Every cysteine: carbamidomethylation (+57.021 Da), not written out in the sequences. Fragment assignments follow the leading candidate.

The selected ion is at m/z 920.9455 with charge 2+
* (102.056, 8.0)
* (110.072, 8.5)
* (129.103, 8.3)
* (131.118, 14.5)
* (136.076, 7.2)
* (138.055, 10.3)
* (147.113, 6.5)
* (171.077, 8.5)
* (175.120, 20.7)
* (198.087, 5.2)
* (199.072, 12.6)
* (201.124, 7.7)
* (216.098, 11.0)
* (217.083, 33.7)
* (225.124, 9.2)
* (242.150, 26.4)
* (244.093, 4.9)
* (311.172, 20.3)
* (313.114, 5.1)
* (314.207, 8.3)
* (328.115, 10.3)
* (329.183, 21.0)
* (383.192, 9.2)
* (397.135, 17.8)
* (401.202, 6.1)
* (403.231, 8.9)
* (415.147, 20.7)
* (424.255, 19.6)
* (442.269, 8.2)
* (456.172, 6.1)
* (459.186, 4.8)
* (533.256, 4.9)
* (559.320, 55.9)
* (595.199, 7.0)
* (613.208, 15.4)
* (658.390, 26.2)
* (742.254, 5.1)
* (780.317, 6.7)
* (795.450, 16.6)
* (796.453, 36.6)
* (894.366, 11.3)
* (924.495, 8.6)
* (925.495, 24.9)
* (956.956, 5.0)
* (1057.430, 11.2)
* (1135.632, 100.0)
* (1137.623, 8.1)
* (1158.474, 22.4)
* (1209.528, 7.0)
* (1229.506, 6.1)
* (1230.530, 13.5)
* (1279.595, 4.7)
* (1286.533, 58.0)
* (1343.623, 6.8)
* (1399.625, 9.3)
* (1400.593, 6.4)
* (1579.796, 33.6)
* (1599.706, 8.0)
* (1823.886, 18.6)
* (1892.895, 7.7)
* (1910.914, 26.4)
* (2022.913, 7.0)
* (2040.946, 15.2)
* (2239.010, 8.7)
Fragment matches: y1 +K (147.11) | y5 (533.26) | y7 +SC (780.32) | y8 +N (894.37) | y9 +Y (1057.43) | y10 +T (1158.47) | y11 +A (1229.51) | y12 +G (1286.53) | y13 +L (1399.63) | y15 +SL (1599.71) | b2 +LQ (242.15) | b3 +S (329.18) | b4 +L (442.27) | y1-H2O (129.10) | b2-NH3 (225.12) | b3-H2O (311.17) | b4-H2O (424.26) | SLL internal (314.21) | imm E (102.06) | imm Y (136.08)
First choice: LQSLLGATYNSCGEAEK, strong, 90%
Modifications: only the fixed ones | Calculated monoisotopic mass: 1839.8673 Da | Precursor mass error: +5.0 ppm | Share of listed intensity explained: 29% | Bonds covered: 11 of 16 | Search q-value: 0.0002 | From protein: RNA-binding protein, putative (Tb06.4M18.1180, Q584Q1) | Protein's organism: Trypanosoma brucei | Precursor neutral mass: 1839.876 Da

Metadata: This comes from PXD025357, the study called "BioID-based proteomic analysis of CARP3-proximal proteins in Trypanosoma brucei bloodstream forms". The sample was sourced from Trypanosoma brucei. The sample: material: cells; time: bloodstream form. The proteins had been digested by trypsin. Instrument of acquisition: Q Exactive. Multiply charged fragments may be listed at their singly charged m/z, since the data were charge-deconvoluted.